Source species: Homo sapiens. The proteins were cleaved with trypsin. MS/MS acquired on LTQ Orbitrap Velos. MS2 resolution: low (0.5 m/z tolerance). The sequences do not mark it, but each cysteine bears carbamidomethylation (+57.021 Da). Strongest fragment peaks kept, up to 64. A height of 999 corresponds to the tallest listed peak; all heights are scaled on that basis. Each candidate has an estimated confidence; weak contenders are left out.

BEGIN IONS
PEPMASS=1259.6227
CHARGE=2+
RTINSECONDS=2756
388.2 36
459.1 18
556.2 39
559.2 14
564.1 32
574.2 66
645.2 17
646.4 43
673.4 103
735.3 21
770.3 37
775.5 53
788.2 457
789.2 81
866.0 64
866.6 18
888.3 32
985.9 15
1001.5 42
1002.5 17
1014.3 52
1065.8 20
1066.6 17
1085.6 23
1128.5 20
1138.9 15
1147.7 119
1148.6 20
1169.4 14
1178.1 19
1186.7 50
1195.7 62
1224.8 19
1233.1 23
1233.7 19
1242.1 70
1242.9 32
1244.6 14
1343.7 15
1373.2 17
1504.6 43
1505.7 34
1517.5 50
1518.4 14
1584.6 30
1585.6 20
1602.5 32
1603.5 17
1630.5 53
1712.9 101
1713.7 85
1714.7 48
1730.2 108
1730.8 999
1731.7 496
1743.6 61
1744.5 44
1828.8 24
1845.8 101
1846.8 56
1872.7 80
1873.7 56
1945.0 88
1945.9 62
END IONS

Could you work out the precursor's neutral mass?
Applying (m/z − 1.00728) × 2 yields 2517.231 Da.

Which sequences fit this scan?
  SHYADVDPENQNFLLESNLGKK (99%)

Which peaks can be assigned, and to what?
* 1730.8 = y_15
* 1731.7 = y_15 13C
* 788.2 = b_7
* 1147.7 = y_20++
* 673.4 = b_6
* 1845.8 = y_16
* 1712.9 = y_15-H2O
* 1945.0 = y_17
* 1713.7 = y_15-H2O 13C
* 789.2 = b_7 13C
* 1872.7 = b_16
* 574.2 = b_5
* 866.0 = y_15++
* 1945.9 = y_17 13C
* 1743.6 = b_15
* 1873.7 = b_16 13C
* 1846.8 = y_16 13C
* 775.5 = y_7
* 1630.5 = b_14
* 1014.3 = b_9
* 1517.5 = b_13
* 1744.5 = b_15 13C
* 1504.6 = y_13
* 646.4 = y_6
* 1001.5 = y_9
* 556.2 = b_5-H2O
* 770.3 = b_7-H2O
* 388.2 = b_3
* 1505.7 = y_13 13C
* 888.3 = y_8
* 1602.5 = a_14
* 1828.8 = y_16-NH3
* 459.1 = b_4
* 1002.5 = y_9 13C
* 1518.4 = b_13 13C
* 559.2 = y_5